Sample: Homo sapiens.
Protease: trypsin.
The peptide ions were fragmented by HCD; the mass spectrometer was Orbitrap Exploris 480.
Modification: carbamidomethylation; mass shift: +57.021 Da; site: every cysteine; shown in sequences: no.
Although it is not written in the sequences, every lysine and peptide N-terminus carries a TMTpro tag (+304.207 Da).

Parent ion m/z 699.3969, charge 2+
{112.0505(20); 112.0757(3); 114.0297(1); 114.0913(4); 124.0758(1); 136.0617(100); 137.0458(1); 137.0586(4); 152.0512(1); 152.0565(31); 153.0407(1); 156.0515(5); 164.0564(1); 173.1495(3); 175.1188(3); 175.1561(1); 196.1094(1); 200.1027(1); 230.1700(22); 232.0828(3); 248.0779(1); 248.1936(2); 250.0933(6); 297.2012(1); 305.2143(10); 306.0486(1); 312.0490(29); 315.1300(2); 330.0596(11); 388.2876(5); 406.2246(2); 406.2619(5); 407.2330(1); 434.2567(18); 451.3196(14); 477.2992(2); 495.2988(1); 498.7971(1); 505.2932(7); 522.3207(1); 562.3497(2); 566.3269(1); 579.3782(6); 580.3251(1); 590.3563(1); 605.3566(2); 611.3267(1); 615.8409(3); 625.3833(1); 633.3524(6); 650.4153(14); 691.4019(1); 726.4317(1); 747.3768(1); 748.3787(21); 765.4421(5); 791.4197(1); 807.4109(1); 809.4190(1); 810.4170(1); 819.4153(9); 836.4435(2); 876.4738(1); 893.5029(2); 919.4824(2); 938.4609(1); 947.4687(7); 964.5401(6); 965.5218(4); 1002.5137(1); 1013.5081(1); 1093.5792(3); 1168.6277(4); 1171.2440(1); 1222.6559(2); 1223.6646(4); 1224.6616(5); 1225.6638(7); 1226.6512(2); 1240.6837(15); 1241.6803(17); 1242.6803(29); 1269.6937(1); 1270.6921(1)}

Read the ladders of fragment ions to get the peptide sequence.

Given a precursor m/z of 699.3969 and a charge of 2+, the neutral mass equals 1396.779 Da.

The y ions, taken from the C-terminus, build up from water plus a proton (19.018):
y1 451.3196: +432.3018 = K(+304.21)
y2 579.3782: +128.0586 = Q
y3 650.4153: +71.0371 = A
y4 765.4421: +115.0268 = D
y5 893.5029: +128.0608 = Q
y6 964.5401: +71.0372 = A
Step from the last y ion to MH+: 433.25 = E with the terminal +304.21

We read the b series from the N-terminus, starting from a proton (1.007):
b1 434.2567: +433.2494 = E with the terminal +304.21
b2 505.2932: +71.0365 = A
b3 633.3524: +128.0592 = Q
b4 748.3787: +115.0263 = D
b5 819.4153: +71.0366 = A
b6 947.4687: +128.0534 = Q
Whole peptide (MH+, less water) minus the last b ion: 432.31 = K(+304.21)

The peptide that matches is EAQDAQK, with a calculated mass of 1396.781 Da.

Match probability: 99%
Identified fragments:
451.3196 → y1
579.3782 → y2
650.4153 → y3
765.4421 → y4
893.5029 → y5
964.5401 → y6
434.2567 → b1
505.2932 → b2
633.3524 → b3
748.3787 → b4
819.4153 → b5
947.4687 → b6
562.3497 → y2-17
876.4738 → y5-17
406.2619 → a1
477.2992 → a2
605.3566 → a3
791.4197 → a5
919.4824 → a6
315.1300 → AQD internal
305.2143 → tag ion